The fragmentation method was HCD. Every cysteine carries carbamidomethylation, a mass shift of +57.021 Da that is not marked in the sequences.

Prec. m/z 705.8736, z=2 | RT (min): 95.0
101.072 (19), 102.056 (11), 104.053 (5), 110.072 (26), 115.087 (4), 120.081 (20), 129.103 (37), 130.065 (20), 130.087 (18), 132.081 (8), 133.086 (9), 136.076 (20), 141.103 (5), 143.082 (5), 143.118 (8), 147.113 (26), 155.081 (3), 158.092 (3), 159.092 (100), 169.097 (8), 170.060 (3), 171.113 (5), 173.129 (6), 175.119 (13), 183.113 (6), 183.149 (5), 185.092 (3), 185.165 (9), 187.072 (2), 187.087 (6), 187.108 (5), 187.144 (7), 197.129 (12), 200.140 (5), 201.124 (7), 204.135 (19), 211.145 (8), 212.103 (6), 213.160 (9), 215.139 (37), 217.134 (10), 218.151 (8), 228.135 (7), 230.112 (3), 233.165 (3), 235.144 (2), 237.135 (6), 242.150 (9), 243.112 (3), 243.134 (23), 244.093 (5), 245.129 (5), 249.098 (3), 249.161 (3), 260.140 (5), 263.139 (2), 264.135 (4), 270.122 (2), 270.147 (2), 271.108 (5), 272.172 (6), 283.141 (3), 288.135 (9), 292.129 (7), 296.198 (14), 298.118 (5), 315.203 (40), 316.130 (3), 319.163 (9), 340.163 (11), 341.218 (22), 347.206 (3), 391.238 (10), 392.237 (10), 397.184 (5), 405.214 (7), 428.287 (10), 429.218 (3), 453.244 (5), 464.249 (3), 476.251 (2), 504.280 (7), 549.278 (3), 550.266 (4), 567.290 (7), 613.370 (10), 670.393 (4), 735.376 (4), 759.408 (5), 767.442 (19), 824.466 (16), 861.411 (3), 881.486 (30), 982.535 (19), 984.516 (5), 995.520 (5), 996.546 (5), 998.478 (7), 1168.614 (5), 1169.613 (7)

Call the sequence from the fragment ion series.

Precursor record: m/z 705.8736 | charge 2+ | neutral mass 1409.733 Da.

y series, C-terminal end first, starting from the mass of water plus a proton (19.018):
y1 147.113: +128.095 = K
y2 218.151: +71.038 = A
y3 315.203: +97.052 = P
y4 428.287: +113.084 = L/I
y6 613.370: +185.083 = a mass that would fit A + N, or G + Q
y7 670.393: +57.023 = G
y8 767.442: +97.049 = P
y9 824.466: +57.024 = G
y10 881.486: +57.020 = G
y11 982.535: +101.049 = T
y12 1168.614: +186.079 = W
Remainder from the last y ion to MH+: 242.13 = a mass that would fit E + L/I, or K + N

b fragments, read from the N-terminus, starting with one proton (1.007):
b2 243.134: +242.127 = a mass that would fit E + L/I, or K + N
b3 429.218: +186.084 = W

Combined: {242.127}WTGGPG{185.083}LPAK. These steps give only the mass of each gap. L is written for L/I.

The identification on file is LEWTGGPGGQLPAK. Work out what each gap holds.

242.127: LE, 242.127 by calculation
185.083: GQ, 185.080 by calculation
Its calculated mass is 1409.730 Da, and the precursor gives 1409.733.

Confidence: 99%
Peak assignments: 101.072 [imm Q]; 102.056 [imm E]; 129.103 [y1-H2O]; 130.087 [y1-NH3]; 147.113 [y1]; 159.092 [imm W]; 200.140 [y2-H2O]; 201.124 [y2-NH3]; 212.103 [internal GGP]; 215.139 [a2]; 218.151 [y2]; 243.134 [b2]; 315.203 [y3]; 340.163 [internal PGGQ]; 428.287 [y4]; 429.218 [b3]; 453.244 [internal PGGQL]; 613.370 [y6]; 670.393 [y7]; 767.442 [y8]; 824.466 [y9]; 881.486 [y10]; 982.535 [y11]; 1168.614 [y12]; 1169.613 [y12 isotope]